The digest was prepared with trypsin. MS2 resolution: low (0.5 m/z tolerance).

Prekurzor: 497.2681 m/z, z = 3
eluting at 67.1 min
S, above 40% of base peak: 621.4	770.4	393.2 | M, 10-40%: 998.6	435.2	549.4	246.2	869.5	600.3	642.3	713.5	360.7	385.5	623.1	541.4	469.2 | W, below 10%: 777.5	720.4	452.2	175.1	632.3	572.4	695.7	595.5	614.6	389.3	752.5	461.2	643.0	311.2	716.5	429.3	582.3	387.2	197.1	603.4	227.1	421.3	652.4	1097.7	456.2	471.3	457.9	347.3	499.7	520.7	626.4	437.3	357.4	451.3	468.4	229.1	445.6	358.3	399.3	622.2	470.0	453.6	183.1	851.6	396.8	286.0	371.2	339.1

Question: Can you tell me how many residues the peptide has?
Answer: 13 residues in total.

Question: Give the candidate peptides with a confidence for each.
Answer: LLEDELGVEVFAR (confident, 99%)

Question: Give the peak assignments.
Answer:
- 175.1: y1 +R
- 246.2: y2 +A
- 393.2: y3 +F
- 197.1: y3^2+
- 621.4: y5 +EV
- 311.2: y5^2+
- 720.4: y6 +V
- 360.7: y6^2+
- 777.5: y7 +G
- 389.3: y7^2+
- 632.3: y11^2+
- 227.1: b2 +LL
- 471.3: b4 +ED
- 600.3: b5 +E
- 713.5: b6 +L
- 770.4: b7 +G
- 385.5: b7^2+
- 869.5: b8 +V
- 435.2: b8^2+
- 998.6: b9 +E
- 1097.7: b10 +V
- 549.4: b10^2+
- 623.1: b11^2+ +F
- 603.4: y5-H2O
- 582.3: b5-H2O
- 622.2: y5 isotope

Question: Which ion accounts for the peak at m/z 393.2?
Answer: The identity of the m/z 393.2 peak is y3: the last 3 residues (FAR), charge 1+.